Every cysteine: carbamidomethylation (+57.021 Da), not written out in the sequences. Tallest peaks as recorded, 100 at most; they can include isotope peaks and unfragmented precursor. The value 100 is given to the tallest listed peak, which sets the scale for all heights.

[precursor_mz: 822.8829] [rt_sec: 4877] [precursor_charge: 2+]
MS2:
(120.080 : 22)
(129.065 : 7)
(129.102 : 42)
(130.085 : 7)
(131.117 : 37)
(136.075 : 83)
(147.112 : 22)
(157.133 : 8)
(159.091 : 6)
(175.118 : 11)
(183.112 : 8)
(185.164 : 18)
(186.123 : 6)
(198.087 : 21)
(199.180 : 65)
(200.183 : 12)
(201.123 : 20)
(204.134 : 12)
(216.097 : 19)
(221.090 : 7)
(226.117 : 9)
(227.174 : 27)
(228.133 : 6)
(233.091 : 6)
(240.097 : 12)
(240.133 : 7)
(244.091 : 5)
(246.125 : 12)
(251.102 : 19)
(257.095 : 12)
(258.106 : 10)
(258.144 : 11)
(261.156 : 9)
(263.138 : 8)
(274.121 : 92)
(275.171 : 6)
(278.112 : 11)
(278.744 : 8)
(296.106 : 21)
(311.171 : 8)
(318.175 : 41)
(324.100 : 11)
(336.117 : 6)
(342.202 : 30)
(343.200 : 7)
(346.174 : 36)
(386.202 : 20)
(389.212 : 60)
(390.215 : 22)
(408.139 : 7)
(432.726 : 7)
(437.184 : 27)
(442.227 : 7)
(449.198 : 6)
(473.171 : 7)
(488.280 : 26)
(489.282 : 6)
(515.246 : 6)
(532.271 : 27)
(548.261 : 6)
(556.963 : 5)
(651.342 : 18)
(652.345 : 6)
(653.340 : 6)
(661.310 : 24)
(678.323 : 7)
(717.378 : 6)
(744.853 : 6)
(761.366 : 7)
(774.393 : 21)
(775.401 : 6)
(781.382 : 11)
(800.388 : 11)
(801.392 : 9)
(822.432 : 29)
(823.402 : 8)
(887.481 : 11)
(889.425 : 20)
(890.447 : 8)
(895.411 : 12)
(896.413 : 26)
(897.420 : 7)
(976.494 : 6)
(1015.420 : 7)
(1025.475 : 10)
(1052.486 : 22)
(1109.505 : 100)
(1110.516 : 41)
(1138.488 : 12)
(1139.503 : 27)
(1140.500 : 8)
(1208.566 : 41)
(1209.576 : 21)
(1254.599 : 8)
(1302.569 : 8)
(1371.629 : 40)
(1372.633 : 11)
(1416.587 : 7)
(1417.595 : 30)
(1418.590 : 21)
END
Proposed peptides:
1. LCYVGYDIEQEQK, probability 99%
Modified residues: only the fixed ones; Monoisotopic mass: 1643.7501 Da; Share of listed intensity explained: 40%; Organism: Mytilus edulis; Observed mass: 1643.751 Da
Interpreted peaks:
y1-H2O	129.102
y1-NH3	130.085
Y immonium	136.075
y1	147.112
a2	246.125
y2-NH3	258.144
b2	274.121
y2	275.171
int. GYD	336.117
y3-H2O	386.202
b3	437.184
int. GYDI	449.198
y4-NH3	515.246
y4	532.271
y5	661.310
y6	774.393
y6 13C	775.401
y7	889.425
y8	1052.486
y9	1109.505
y9 13C	1110.516
y10	1208.566
y10 13C	1209.576
y11	1371.629
y11 13C	1372.633

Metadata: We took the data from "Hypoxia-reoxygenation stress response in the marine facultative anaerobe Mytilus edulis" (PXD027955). The sample was obtained from Mytilus edulis. Experimental condition: material: digestive gland mitochondria; extract: phosphoprotein enrichment; treatment: normoxic control. Enzyme used for proteolysis: trypsin. The measurements were made on Q Exactive.